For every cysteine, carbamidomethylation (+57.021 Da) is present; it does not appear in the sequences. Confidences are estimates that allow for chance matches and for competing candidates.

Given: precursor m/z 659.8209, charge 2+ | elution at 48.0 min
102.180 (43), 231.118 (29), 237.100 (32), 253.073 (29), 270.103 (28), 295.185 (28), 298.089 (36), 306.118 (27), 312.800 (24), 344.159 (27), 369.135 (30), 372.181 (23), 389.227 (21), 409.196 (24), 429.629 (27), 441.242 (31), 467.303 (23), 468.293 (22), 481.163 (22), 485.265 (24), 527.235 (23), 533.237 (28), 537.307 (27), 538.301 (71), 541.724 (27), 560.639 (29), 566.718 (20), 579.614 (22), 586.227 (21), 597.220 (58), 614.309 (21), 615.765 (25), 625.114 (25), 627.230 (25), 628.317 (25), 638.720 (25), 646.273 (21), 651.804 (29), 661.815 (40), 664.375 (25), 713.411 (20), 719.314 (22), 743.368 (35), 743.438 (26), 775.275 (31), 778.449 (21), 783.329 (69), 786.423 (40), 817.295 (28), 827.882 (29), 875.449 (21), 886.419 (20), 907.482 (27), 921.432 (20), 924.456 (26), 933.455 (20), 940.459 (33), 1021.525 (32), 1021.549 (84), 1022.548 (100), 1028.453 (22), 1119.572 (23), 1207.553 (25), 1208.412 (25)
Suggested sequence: CHPAMALPFFK, 30%
Neutral mass: 1317.627 Da
Ion assignments:
102.180 43 unknown
231.118 29 unknown
237.100 32 unknown
253.073 29 unknown
270.103 28 a2
295.185 28 unknown
298.089 36 unknown
306.118 27 unknown
312.800 24 unknown
344.159 27 unknown
369.135 30 unknown
372.181 23 unknown
389.227 21 unknown
409.196 24 unknown
429.629 27 unknown
441.242 31 y3
467.303 23 unknown
468.293 22 unknown
481.163 22 unknown
485.265 24 unknown
527.235 23 unknown
533.237 28 unknown
537.307 27 unknown
538.301 71 y4
541.724 27 unknown
560.639 29 unknown
566.718 20 unknown
579.614 22 unknown
586.227 21 unknown
597.220 58 b5
614.309 21 unknown
615.765 25 unknown
625.114 25 unknown
627.230 25 unknown
628.317 25 unknown
638.720 25 unknown
646.273 21 unknown
651.804 29 unknown
661.815 40 unknown
664.375 25 unknown
713.411 20 unknown
719.314 22 unknown
743.368 35 unknown
743.438 26 unknown
775.275 31 unknown
778.449 21 unknown
783.329 69 unknown
786.423 40 unknown
817.295 28 unknown
827.882 29 unknown
875.449 21 unknown
886.419 20 unknown
907.482 27 y8-NH3
921.432 20 unknown
924.456 26 unknown
933.455 20 unknown
940.459 33 unknown
1021.525 32 unknown
1021.549 84 y9
1022.548 100 y9 iso1
1028.453 22 unknown
1119.572 23 unknown
1207.553 25 unknown
1208.412 25 unknown

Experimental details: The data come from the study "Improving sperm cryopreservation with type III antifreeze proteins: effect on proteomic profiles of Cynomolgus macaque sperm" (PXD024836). Experimental condition: organism: Macaca fascicularis; material: sperm. The protease here was trypsin. Instrument: timsTOF Pro.